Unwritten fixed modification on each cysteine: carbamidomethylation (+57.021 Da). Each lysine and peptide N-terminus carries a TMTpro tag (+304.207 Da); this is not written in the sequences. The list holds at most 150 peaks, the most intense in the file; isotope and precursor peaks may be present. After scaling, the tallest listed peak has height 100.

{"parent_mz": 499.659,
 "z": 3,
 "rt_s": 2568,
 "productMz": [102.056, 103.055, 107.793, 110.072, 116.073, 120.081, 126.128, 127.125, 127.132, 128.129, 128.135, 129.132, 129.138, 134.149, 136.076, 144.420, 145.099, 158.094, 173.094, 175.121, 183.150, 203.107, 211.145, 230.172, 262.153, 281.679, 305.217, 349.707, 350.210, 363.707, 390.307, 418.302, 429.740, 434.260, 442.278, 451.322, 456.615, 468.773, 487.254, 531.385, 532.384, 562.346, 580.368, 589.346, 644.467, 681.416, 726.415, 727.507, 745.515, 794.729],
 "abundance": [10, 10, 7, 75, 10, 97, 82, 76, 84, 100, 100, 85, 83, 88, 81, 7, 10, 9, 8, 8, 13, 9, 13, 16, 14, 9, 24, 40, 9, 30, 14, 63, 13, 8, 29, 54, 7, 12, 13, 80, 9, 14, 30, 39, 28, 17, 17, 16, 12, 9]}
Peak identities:
m/z 451.322: y1+ +K
m/z 580.368: y2+ +E
m/z 681.416: y3+ +T
m/z 418.302: b1+ +L
m/z 531.385: b2+ +L
m/z 644.467: b3+ +L
m/z 745.515: b4+ +T
m/z 562.346: y2-H2O+
m/z 281.679: y2-H2O++
m/z 727.507: b4-H2O+
m/z 390.307: a1+
m/z 102.056: immonium E
m/z 305.217: intact tag
m/z 126.128: reporter ion
m/z 127.125: reporter ion
m/z 127.132: reporter ion
m/z 128.129: reporter ion
m/z 128.135: reporter ion
m/z 129.132: reporter ion
m/z 129.138: reporter ion
m/z 134.149: reporter ion
m/z 532.384: b2+ iso1
Best candidate: LLLTATEK (confident, 99%)
Modified residues: only the fixed ones
Calculated monoisotopic mass: 1495.9471 Da
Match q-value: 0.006
Protein match: tRNA methyltransferase 10 homolog C (Trmt10c, Q3UFY8)
Neutral mass: 1495.955 Da
Order taken from the database: none

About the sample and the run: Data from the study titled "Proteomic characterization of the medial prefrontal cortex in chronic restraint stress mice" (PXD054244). Origin (species): Mus musculus. Experimental condition: material: medial prefrontal cortex. Protease: trypsin. Instrument of acquisition: Orbitrap Fusion Lumos.